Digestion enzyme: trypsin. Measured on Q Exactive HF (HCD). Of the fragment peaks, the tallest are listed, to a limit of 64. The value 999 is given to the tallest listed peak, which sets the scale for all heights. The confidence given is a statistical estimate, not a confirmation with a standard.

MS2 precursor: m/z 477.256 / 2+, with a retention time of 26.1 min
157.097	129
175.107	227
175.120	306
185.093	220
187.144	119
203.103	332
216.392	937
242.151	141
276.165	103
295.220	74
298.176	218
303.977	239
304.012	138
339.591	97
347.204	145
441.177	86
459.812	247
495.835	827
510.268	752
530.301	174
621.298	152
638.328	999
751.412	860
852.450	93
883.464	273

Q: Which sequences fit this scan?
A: TTIQYATR, probability 0.99

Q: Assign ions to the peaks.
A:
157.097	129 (unknown)
175.107	227 (a2)
175.120	306 (y1)
185.093	220 (b2-H2O)
187.144	119 (unknown)
203.103	332 (b2)
216.392	937 (unknown)
242.151	141 (internal IQ)
276.165	103 (y2)
295.220	74 (unknown)
298.176	218 (b3-H2O)
303.977	239 (unknown)
304.012	138 (unknown)
339.591	97 (unknown)
347.204	145 (y3)
441.177	86 (unknown)
459.812	247 (unknown)
495.835	827 (unknown)
510.268	752 (y4)
530.301	174 (unknown)
621.298	152 (y5-NH3)
638.328	999 (y5)
751.412	860 (y6)
852.450	93 (unknown)
883.464	273 (unknown)

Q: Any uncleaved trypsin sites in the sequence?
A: Count: 0.